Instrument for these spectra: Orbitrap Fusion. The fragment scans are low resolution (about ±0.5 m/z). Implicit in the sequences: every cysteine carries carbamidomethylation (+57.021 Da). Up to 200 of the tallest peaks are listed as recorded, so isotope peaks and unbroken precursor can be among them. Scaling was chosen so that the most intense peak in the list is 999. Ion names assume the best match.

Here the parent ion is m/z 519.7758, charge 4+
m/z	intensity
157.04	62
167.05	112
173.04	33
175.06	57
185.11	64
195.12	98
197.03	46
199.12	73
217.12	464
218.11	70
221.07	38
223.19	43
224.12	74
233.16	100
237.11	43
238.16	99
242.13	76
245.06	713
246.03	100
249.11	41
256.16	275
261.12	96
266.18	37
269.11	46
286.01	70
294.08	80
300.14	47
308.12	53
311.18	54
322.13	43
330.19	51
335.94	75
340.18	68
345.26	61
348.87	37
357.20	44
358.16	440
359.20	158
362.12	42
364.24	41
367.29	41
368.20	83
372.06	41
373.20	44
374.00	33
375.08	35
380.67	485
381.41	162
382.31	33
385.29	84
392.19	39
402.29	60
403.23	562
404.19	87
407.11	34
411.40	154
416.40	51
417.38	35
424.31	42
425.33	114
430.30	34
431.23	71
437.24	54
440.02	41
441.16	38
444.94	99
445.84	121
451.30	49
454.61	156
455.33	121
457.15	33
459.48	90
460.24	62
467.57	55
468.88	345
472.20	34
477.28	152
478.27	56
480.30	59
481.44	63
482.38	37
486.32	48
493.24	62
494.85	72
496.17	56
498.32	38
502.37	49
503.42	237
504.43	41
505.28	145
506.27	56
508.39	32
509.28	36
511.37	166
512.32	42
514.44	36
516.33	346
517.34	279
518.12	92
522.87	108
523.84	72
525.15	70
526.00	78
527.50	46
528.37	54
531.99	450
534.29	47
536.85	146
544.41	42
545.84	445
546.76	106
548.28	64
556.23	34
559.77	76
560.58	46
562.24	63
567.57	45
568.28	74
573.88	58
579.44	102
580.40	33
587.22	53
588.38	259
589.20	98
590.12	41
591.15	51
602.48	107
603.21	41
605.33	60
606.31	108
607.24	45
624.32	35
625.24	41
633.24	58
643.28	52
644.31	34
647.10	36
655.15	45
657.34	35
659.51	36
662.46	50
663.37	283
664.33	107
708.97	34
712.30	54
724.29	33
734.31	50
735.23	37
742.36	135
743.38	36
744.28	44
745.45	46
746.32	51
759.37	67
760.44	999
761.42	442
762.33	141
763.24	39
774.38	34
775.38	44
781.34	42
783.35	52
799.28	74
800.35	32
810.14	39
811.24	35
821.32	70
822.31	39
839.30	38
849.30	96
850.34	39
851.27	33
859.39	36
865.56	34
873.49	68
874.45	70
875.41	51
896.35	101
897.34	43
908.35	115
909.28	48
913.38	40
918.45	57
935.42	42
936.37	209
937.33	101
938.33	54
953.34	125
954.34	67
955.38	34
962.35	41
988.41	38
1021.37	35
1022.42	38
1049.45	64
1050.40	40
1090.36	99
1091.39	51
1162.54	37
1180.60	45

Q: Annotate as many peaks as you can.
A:
  238.16 y2-18
  242.13 b3
  256.16 y2
  380.67 y6^2
  403.23 y3
  404.19 y3 13C
  477.28 b10^2
  516.33 y4
  536.85 b11-18^2
  545.84 b11^2
  602.48 b12^2
  663.37 y5
  664.33 y5 13C
  760.44 y6
  761.42 y6 13C
  873.49 y7
  896.35 b9
  897.34 b9 13C
  953.34 b10
  954.34 b10 13C
  1090.36 b11
  1091.39 b11 13C

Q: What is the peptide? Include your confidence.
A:
#1 GPSSEAMHVGHLIPFIFTK[Label:13C(6)15N(2)] (99%)

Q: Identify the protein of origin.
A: Tryptophan--tRNA ligase, cytoplasmic (WARS1, P23381), residues 163 to 181.